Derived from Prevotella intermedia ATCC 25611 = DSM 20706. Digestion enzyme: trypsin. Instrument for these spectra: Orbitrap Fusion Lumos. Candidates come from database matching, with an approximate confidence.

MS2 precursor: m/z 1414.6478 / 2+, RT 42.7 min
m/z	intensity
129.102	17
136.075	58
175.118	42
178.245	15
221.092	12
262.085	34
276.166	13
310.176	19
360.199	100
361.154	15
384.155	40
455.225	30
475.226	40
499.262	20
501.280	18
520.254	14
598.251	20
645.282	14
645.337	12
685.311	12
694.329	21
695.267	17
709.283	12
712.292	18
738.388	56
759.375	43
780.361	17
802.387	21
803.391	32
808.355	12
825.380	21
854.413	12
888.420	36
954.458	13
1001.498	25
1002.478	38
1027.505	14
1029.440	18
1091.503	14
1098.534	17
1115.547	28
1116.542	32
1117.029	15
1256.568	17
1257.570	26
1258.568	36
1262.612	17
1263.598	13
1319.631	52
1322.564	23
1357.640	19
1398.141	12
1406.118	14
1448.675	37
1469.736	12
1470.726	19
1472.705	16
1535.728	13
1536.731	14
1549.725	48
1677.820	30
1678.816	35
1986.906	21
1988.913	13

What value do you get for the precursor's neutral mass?
2827.281 Da, the result of (m/z minus 1.00728) times 2.

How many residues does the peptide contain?
It contains 25 residues.

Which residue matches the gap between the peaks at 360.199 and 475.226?
Observed 115.027, residue mass 115.027, matched to aspartate (D).

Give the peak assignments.
175.118 (y1) | 360.199 (y3) | 475.226 (y4) | 645.337 (y6) | 759.375 (y7) | 888.420 (y8) | 1001.498 (y9) | 1115.547 (y10) | 1262.612 (y11) | 1319.631 (y12) | 1448.675 (y13) | 1549.725 (y14) | 1677.820 (y15) | 1002.478 (y18²⁺) | 221.092 (b2) | 384.155 (b3) | 598.251 (b5) | 712.292 (b6) | 825.380 (b7) | 1986.906 (y18-NH3) | 695.267 (b6-NH3) | 808.355 (b7-NH3) | 455.225 (int(PNDK)) | 685.311 (int(PNDKTE)) | 136.075 (imm Y) | 1116.542 (y10 isotope) | 1678.816 (y15 isotope)

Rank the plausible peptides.
YGYVDNLPNDKTEGFNIENAVDANR
Confidence in the match: 90%
Alternative assignments: none close

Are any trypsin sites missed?
Missed after K11; count 1.

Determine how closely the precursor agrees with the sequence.
The m/z calculates to 1414.6597, so the error is -8.4 ppm.

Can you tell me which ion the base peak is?
That's y3 at m/z 360.199, in other words the last 3 residues (ANR), charge 1+.